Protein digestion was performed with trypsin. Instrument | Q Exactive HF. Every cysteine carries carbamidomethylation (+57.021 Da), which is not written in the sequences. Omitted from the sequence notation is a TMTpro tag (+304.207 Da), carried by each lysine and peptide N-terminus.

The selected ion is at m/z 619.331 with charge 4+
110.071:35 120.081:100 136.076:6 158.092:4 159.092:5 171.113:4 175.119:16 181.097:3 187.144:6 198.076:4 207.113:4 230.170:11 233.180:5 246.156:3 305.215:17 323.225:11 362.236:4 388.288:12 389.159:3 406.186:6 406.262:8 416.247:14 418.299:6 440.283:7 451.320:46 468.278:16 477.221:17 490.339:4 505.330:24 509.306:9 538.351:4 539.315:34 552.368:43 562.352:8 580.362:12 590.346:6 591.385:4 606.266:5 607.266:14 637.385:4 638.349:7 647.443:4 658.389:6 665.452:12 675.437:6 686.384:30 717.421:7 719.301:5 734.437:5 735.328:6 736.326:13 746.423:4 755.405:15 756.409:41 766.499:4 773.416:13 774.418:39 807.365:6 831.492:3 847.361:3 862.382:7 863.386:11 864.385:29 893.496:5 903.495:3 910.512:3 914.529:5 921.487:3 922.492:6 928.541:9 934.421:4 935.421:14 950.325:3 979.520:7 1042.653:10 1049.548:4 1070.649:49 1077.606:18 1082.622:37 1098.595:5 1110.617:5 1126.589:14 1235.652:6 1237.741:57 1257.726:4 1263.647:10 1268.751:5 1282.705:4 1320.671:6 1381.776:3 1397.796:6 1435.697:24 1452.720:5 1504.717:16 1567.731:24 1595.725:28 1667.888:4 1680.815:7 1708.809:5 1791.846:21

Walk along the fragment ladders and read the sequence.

At charge 4+, a precursor m/z of 619.331 gives a neutral mass of 2473.295 Da.

From the C-terminus, the y series, with water plus one proton (19.018) as its origin:
y1 451.320: +432.302 = K(+304.21)
y2 552.368: +101.048 = T
y3 665.452: +113.084 = L/I
y4 766.499: +101.047 = T
What remains between the final y ion and the whole peptide (MH+)? 1707.80 = a stretch that the mass alone does not identify

b series read N-terminus first; origin at a proton (1.007):
b1 406.262: +405.255 = T with the terminal +304.21
b2 505.330: +99.068 = V
b4 675.437: +170.107 = a mass that would fit A + V, or G + L/I
b6 922.492: +247.055 = a mass that would fit C(+57.02) + S
b7 979.520: +57.028 = G
b8 1126.589: +147.069 = F
b9 1263.647: +137.058 = H
b10 1320.671: +57.024 = G
b11 1435.697: +115.026 = D
b12 1595.725: +160.028 = C(+57.02)
b13 1708.809: +113.084 = L/I

What the steps support is TV<gap 170.107><gap 247.055>GFHGDCLTLTK; they leave the rest open. Leu and Ile weigh the same, so both are written L.

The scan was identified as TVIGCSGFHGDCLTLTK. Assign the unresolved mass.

170.107: IG, 170.106 by calculation
247.055: C(cam)S, 247.063 by calculation
Whole peptide: calculated 2473.295 Da, measured 2473.295.

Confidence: 0.99
Fragment annotation: 120.081 -> imm(F), 451.320 -> y1, 552.368 -> y2, 110.071 -> imm(H), 1595.725 -> b12, 1435.697 -> b11, 505.330 -> b2, 1567.731 -> a12, 1791.846 -> b14-H2O, 305.215 -> whole tag, 1126.589 -> b8, 665.452 -> y3, 1263.647 -> b9, 406.262 -> b1, 979.520 -> b7, 1680.815 -> a13, 1320.671 -> b10, 922.492 -> b6, 675.437 -> b4, 1235.652 -> a9, 1708.809 -> b13, 1098.595 -> a8, 766.499 -> y4, 647.443 -> y3-H2O
Likely also present: YAFSFAGAQEACAR, 3+, precursor 618.30. Ions: 175.119 -> y1, 246.156 -> y2, 406.186 -> y3, 477.221 -> y4, 539.315 -> b2, 606.266 -> y5, 686.384 -> b3, 773.416 -> b4, 862.382 -> y8